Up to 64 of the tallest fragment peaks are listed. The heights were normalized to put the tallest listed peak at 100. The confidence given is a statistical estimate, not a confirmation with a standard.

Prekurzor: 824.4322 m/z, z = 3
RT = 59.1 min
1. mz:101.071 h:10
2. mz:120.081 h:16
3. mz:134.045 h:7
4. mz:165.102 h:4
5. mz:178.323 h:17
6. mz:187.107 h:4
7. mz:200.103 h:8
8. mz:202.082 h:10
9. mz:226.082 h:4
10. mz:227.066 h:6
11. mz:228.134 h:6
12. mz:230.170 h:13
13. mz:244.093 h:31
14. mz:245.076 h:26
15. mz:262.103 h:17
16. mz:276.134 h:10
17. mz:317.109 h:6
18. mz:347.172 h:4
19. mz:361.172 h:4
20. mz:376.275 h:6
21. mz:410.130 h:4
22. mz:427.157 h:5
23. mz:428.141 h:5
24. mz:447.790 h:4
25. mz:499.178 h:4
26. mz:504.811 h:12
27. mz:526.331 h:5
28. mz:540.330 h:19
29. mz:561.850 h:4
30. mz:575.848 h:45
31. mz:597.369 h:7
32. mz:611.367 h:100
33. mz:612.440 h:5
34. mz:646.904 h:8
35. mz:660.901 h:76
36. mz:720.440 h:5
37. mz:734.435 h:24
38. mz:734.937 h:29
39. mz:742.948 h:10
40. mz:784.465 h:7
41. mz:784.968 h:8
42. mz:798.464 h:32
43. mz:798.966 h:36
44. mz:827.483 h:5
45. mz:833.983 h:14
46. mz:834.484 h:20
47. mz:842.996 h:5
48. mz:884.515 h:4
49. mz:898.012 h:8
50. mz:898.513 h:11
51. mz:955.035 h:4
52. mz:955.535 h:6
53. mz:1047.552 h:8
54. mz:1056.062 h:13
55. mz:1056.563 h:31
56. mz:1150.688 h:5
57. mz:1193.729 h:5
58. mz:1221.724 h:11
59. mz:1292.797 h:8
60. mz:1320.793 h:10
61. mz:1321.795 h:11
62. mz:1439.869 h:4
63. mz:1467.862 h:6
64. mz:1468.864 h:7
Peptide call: (tmt)-RLLGPQNAAAVFQAQNSDVQD
Match confidence: near certain
Formula: C103[13C]4H172N31[15N]O35; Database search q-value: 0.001; Species: Mus musculus; Neutral mass: 2470.275 Da; Termini: one end was not made by the enzyme
Identified fragments: 611.367 is b10^2, 660.901 is b11^2, 575.848 is b9^2, 798.966 is b13^2 13C, 798.464 is b13^2, 244.093 is y2-H2O, 1056.563 is b18^2 13C, 734.937 is b12^2 13C, 245.076 is y2-NH3, 734.435 is b12^2, 834.484 is b14^2 13C, 540.330 is b8^2, 262.103 is y2, 120.081 is immonium F, 833.983 is b14^2, 1056.062 is b18^2, 230.170 is intact tag, 504.811 is b7^2, 1221.724 is b10, 898.513 is b15^2 13C, 1321.795 is b11 13C, 276.134 is int(FQ), 1320.793 is b11, 101.071 is immonium Q, 202.082 is int(NS), 1292.797 is a11, 200.103 is int(QA), 898.012 is b15^2, 1047.552 is b18-NH3^2, 1468.864 is b12 13C, 134.045 is y1, 228.134 is int(VQ), 955.535 is b16^2 13C, 317.109 is int(NSD), 1467.862 is b12, 1150.688 is b9, 612.440 is b3, 1193.729 is a10, 955.035 is b16^2, 447.790 is b6^2, 361.172 is y3, 1439.869 is a12, 347.172 is int(FQA)

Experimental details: Taxonomy: Mus musculus. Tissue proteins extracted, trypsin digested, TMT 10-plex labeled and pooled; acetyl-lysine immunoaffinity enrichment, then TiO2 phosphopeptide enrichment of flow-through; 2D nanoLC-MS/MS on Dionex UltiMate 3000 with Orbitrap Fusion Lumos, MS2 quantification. The sample: strain: C57BL/6J; material: quadriceps muscle; extract: TiO2 phosphopeptide enrichment (acetyl-lysine flow-through); sex: female; mixed groups: young, aged, aged + Corylin, pooled reference. Protein cleavage by trypsin. Instrument: Orbitrap Fusion Lumos.